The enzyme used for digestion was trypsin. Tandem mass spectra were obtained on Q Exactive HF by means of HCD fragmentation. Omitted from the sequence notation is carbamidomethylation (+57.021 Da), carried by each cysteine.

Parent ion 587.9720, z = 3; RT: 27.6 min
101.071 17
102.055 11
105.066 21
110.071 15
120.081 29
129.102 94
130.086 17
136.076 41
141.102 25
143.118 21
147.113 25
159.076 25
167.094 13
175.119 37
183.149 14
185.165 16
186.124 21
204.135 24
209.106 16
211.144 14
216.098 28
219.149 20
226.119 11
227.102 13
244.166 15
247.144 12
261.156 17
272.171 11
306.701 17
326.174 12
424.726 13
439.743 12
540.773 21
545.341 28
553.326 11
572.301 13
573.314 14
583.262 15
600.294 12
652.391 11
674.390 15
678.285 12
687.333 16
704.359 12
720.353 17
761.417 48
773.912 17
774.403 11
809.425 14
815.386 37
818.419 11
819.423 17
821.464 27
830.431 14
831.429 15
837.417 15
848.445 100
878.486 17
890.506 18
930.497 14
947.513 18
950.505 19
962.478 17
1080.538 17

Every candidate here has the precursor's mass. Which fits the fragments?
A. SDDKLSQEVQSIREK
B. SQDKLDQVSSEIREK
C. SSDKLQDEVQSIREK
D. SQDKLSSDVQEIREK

B fits best. Ion types: b and y; matched: 2 for A, 12 for B, 2 for C and 6 for D.

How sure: confident
Fragment assignments: {"y(1) +K": 147.113, "y(4) +IRE": 545.341, "y(5) +E": 674.390, "y(6) +S": 761.417, "y(7) +S": 848.445, "y(7)^2": 424.726, "y(8) +V": 947.513, "y(13)^2": 773.912, "b(2) +SQ": 216.098, "b(5) +DKL": 572.301, "b(6) +D": 687.333, "b(7) +Q": 815.386, "y(1)-H2O": 129.102, "y(1)-NH3": 130.086, "y(7)-H2O": 830.431, "y(7)-NH3": 831.429, "y(8)-NH3": 930.497, "immonium Q": 101.071, "immonium E": 102.055}